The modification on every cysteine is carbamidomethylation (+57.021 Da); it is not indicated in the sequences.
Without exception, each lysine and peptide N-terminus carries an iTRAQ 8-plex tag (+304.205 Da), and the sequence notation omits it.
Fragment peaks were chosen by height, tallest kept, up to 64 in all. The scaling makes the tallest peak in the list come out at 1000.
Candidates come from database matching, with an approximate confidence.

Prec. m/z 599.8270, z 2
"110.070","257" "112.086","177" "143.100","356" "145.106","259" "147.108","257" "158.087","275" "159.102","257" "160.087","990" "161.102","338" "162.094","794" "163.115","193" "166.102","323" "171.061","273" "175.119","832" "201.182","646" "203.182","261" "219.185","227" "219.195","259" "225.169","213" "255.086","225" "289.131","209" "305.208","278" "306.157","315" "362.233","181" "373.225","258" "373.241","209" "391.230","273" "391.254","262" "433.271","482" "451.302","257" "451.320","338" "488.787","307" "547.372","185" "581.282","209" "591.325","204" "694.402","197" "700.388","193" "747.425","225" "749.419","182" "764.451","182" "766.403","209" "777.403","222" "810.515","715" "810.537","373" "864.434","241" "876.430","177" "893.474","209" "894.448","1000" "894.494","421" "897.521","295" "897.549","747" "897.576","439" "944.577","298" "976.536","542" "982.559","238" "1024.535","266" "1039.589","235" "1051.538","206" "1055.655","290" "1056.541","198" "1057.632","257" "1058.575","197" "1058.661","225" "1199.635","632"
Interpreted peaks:
175.119  y1+ +R
306.157  y2+ +M
766.403  y6+
433.271  b1+ +Q
764.451  b4+ +LFA
1024.535  b6+ +EM
289.131  y2-NH3+
747.425  b4-NH3+
591.325  prec-NH3++
112.086  immonium R-NH3
Likeliest peptide: QLFAEMR (0.85)
Modified residues: only the fixed ones
Elemental formula: C46[13C]7H87N14[15N]O14S
Precursor error: -7.4 ppm
Bonds covered: 4 of 6
Protein: Dystrobrevin alpha (Dtna, Q9D2N4)
Protein's organism: Mus musculus

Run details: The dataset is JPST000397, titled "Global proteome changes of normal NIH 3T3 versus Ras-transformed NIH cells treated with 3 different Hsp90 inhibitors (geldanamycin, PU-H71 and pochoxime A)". The specimen is from Mus musculus. Enzyme used for proteolysis: trypsin. Spectrometer: TripleTOF 5600.